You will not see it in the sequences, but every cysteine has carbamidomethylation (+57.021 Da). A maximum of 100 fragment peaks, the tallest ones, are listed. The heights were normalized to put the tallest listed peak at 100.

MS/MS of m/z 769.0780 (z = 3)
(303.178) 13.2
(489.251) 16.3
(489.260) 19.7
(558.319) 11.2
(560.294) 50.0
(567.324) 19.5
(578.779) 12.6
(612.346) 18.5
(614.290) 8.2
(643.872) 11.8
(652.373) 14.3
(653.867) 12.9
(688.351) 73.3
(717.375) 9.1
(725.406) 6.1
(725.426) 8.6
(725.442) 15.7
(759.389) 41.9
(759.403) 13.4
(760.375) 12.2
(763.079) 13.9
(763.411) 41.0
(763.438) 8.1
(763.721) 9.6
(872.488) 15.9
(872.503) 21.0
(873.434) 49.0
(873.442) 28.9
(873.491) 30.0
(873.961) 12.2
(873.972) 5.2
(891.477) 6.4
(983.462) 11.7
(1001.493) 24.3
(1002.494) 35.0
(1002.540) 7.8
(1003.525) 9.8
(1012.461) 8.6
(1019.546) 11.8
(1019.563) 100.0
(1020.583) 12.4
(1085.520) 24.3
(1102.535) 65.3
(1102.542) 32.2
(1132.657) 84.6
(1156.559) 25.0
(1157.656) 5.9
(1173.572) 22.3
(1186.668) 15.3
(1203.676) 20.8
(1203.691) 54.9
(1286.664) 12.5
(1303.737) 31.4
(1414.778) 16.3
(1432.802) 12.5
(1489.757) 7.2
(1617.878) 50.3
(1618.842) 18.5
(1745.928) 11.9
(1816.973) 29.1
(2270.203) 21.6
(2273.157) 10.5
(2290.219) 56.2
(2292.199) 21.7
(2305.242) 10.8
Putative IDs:
- KIQNQLFFIATQNAQAWQR - very high, 99%
Molecular formula: C105H161N31O28 | Theoretical neutral mass: 2304.2127 Da | Precursor mass error: -0.2 ppm | Share of listed intensity explained: 61% | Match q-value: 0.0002
Matched peaks:
ion	m/z
y2	303.178
y3	489.260
y4	560.294
y5	688.351
y6	759.389
y7	873.434
y8	1001.493
y9	1102.542
y10	1173.572
y11	1286.664
y12 2+	717.375
b5	612.346
b6	725.426
b7	872.503
b8	1019.563
b9	1132.657
b10	1203.691
b12	1432.802
b14	1617.878
b15	1745.928
b16	1816.973
y9-NH3	1085.520
y10-NH3	1156.559
y10-NH3 2+	578.779
b8-NH3	1002.540
b9-NH3 2+	558.319
b10-NH3	1186.668
b11-H2O 2+	643.872
b12-H2O	1414.778
parent-H2O 3+	763.079
parent-NH3 3+	763.411

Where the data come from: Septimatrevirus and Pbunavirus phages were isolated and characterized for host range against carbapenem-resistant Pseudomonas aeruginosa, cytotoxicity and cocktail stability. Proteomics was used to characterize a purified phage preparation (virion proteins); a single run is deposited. The enzyme used for digestion was trypsin. For these measurements the instrument was timsTOF HT.